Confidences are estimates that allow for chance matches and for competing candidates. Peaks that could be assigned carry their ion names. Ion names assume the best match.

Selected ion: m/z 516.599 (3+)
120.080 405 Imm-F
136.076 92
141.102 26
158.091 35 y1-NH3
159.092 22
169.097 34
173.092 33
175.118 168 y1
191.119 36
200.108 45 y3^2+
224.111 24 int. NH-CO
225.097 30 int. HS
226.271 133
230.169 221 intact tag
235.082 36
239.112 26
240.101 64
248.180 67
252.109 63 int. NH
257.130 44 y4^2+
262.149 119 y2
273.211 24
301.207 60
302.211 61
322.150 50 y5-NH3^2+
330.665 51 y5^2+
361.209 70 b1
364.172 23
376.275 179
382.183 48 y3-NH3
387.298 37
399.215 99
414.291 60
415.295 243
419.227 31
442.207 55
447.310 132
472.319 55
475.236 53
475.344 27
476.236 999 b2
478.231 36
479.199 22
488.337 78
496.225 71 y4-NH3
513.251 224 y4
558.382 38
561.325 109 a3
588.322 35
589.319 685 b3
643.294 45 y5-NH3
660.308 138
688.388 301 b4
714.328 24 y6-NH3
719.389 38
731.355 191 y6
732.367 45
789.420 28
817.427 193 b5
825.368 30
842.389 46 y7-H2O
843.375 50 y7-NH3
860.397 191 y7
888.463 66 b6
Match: [TMT6plex]-MDLVEAFNHSR, probability 0.99
Mods: a TMT 6/10/11-plex tag on the N-terminus; Theoretical neutral mass: 1546.7765 Da; Matched intensity: 68%; Cleavages seen: 10 of 10; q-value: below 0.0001; Source protein: Transcription termination factor 2 (TTF2, Q9UNY4); Position in protein: 1049-1059; Precursor neutral mass: 1546.775 Da

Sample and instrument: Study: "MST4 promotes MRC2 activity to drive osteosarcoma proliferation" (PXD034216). This one is from Homo sapiens. Recorded for this sample: strain: SaOS-2; material: osteosarcoma cells; tmt mix: MST4 overexpression and empty vector control, three replicates each. Enzyme: trypsin. Fragmentation by HCD; spectra measured on Orbitrap Fusion.